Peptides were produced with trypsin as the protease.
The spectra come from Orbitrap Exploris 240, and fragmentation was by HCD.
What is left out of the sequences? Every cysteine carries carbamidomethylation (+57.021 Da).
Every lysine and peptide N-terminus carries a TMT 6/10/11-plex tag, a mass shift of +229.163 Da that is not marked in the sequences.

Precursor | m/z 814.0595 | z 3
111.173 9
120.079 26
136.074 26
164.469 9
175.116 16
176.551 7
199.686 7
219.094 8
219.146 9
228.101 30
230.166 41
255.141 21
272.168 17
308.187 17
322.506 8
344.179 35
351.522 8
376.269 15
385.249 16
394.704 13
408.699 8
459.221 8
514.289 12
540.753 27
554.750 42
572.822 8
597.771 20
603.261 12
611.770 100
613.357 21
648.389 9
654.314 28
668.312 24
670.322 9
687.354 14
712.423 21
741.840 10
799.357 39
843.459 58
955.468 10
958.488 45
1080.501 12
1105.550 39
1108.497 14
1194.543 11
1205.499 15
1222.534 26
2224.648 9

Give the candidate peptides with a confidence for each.
ARN[Deamidated]DEYENLFN[Deamidated]MVVEIPR
Assignment confidence: 95%
Alternative assignments: n/a

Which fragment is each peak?
175.116  y1+
272.168  y2+
385.249  y3+
514.289  y4+
613.357  y5+
712.423  y6+
843.459  y7+
958.488  y8+
1105.550  y9+
687.354  b4+
344.179  b4++
408.699  b5++
1108.497  b7+
554.750  b7++
1222.534  b8+
611.770  b8++
668.312  b9++
741.840  b10++
799.357  b11++
255.141  y2-NH3+
670.322  b4-NH3+
1205.499  b8-NH3+
603.261  b8-NH3++
1080.501  a7+
1194.543  a8+
459.221  int. MVVE
120.079  immonium F
136.074  immonium Y
230.166  whole tag

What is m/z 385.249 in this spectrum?
The annotation at m/z 385.249 is y3+, which stands for the last 3 residues (IPR), charge 1+.

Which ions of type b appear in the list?
b4, b5, b7, b8, b9, b10 and b11.